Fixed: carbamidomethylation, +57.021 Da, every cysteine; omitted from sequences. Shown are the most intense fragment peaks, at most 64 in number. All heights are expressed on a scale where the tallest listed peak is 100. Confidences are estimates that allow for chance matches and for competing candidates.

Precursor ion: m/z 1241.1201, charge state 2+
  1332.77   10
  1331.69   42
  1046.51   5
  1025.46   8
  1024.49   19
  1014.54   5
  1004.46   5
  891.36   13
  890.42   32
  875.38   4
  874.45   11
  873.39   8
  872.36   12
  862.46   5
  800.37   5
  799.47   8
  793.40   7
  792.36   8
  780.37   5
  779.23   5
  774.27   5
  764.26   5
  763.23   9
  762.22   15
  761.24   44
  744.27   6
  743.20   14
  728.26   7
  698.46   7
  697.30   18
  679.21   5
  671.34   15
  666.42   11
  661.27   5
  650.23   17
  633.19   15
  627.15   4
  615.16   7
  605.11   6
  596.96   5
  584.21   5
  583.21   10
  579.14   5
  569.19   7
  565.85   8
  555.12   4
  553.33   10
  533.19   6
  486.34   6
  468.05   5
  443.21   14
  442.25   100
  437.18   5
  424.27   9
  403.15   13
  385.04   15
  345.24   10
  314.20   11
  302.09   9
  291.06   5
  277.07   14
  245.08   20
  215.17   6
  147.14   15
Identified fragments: [(147.14, "y1 +K"), (345.24, "y3 +PT"), (442.25, "y4 +P"), (671.34, "y6 +TQ"), (799.47, "y7 +Q"), (1024.49, "y9 +PQ"), (1331.69, "y12 +PPL"), (666.42, "y12^2+"), (1046.51, "y19^2+"), (277.07, "b2 +FE"), (792.36, "b7"), (424.27, "y4-H2O"), (553.33, "y5-NH3"), (774.27, "b7-H2O"), (1004.46, "b9-H2O"), (443.21, "y4 isotope"), (800.37, "y7 isotope"), (1025.46, "y9 isotope"), (1332.77, "y12 isotope")]
Candidate sequences:
1. FELPM(ox)GTTEQPPLPQQTQPPTK | very likely, 90%
Mods: oxidation on M5
Molecular formula: C110H173N27O36S
Precursor error: -0.0 ppm
Matched intensity: 41%
Source protein: Cleavage and polyadenylation specificity factor subunit 4 (Cpsf4, Q8BQZ5)
Protein's organism: Mus musculus
Stretches of unproven order: F1-E2, P4-T7, T8-Q10, P11-L13, P14-Q15, T17-Q18, P20-T21

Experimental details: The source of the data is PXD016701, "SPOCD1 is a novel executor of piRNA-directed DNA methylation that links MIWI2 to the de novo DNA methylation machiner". The sample under study is from Mus musculus. The study asks how the piRNA-guided protein MIWI2 directs de novo DNA methylation of young transposable elements in male foetal germ cells. Anti-HA affinity purifications from foetal testes of mice carrying HA-tagged SPOCD1 were compared with the same purification from wild-type testes to find SPOCD1-associated proteins, with lysates treated with benzonase. Proteins were cut into peptides with trypsin. Acquisition: HCD on Orbitrap Fusion Lumos. MS2 resolution: low (0.5 m/z tolerance).